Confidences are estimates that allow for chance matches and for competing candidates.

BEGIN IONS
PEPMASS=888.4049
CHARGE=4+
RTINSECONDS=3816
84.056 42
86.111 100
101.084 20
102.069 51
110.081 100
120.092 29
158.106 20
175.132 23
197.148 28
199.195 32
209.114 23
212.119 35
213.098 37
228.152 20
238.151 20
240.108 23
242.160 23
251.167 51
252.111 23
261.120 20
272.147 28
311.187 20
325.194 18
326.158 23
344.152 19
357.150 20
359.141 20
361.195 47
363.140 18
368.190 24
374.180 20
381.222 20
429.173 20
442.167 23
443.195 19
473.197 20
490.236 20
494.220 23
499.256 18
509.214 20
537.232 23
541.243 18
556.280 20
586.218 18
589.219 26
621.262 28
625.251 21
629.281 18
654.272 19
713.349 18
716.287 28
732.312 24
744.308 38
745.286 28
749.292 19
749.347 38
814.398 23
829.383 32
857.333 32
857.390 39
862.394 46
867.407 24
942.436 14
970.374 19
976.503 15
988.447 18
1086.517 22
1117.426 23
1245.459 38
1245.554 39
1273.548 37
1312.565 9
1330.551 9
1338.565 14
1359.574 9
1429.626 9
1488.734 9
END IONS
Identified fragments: 361.195 y(3) +GER, 490.236 y(4) +E, 621.262 y(5) +M, 749.347 y(6) +Q, 862.394 y(7) +I, 744.308 b(6), 857.390 b(7) +L, 988.447 b(8) +M, 1117.426 b(9) +E, 1245.554 b(10) +Q, 1429.626 b(12) +LA, 344.152 y(3)-17, 473.197 y(4)-17, 732.312 y(6)-17, 1086.517 y(9)-17, 1273.548 y(23)-17(2+), 442.167 b(4)-18, 589.219 b(5)-18, 970.374 b(8)-18, 363.140 internal SM(+15.99)Q, 374.180 internal LME
Call: DNETFHLMEQLATQGAEANISM(+15.99)QLIQMEGER [0.90]
Elemental formula: C147H236N42O54S3
Theoretical neutral mass: 3549.6174 Da
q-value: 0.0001
Protein match: Signal peptidase I (lepB, A0AAE7ART3)
Position in protein: 171-201
Species: Helicobacter pylori
Neutral mass: 3549.590 Da

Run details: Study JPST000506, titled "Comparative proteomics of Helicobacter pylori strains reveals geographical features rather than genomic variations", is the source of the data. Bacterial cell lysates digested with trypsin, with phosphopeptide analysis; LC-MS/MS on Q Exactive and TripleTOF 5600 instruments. Recorded for this sample: organism: Helicobacter pylori. Protein digestion was performed with trypsin.